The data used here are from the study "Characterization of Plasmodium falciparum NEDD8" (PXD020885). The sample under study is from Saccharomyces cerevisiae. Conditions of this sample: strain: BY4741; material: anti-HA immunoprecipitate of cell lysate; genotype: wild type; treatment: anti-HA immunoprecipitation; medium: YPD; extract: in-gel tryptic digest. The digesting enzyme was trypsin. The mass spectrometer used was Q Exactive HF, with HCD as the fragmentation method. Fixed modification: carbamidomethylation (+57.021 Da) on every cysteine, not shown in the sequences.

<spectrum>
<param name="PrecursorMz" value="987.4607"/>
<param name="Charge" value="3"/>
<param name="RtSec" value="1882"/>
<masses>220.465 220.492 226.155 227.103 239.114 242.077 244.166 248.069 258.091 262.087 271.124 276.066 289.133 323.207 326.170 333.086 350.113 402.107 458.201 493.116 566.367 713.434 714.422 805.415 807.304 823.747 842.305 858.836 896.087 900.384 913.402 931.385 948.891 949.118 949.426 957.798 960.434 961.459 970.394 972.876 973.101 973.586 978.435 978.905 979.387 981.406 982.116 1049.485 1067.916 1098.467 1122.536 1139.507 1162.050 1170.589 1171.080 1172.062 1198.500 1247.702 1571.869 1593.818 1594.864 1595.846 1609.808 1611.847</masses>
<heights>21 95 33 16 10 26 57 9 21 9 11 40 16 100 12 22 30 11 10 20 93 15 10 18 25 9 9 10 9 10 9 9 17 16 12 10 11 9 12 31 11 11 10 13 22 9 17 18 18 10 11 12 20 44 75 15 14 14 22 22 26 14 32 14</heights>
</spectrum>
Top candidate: DCGCKPCICTVPEVSSVFIFPPKPK with a potassium ion in place of a proton (+37.956 Da) (unlocalised) (0.40)
Matched peaks:
- 226.155: y2-H2O
- 244.166: y2
- 248.069: a2
- 276.066: b2
- 323.207: int. PPK
- 333.086: b3
- 493.116: b4
- 566.367: y5
- 713.434: y6
- 805.415: y14(2+)
- 949.118: y24(3+)
- 973.586: y8
- 1067.916: b18(2+)
- 1162.050: y20-NH3(2+)
- 1170.589: y20(2+)